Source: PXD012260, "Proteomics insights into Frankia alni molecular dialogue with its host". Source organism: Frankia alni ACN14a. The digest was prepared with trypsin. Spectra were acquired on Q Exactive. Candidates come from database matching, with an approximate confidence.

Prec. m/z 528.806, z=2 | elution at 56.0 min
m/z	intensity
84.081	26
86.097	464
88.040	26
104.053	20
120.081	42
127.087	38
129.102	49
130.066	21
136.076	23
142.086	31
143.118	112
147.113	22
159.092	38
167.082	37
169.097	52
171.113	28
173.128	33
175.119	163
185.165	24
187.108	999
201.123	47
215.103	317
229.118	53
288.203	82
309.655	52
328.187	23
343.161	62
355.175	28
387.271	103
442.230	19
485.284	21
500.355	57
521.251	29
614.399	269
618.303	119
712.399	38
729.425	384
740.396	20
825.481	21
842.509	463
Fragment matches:
- y1, 175.119
- y2, 288.203
- y3, 387.271
- y4, 500.355
- y5, 614.399
- y6, 729.425
- y7, 842.509
- b2, 215.103
- b3, 328.187
- y6-17, 712.399
- y7-17, 825.481
- a1, 88.040
- a2, 187.108
- internal-LD-28, 201.123
- internal-LD, 229.118
- internal-LDN, 343.161
- internal-VLDN, 442.230
- imm L/I, 86.097
Best match: DVLDNLVLR (confidence 0.99)
Theoretical neutral mass: 1055.5975 Da
Share of listed intensity explained: 81%
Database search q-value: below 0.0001
Organism: Frankia alni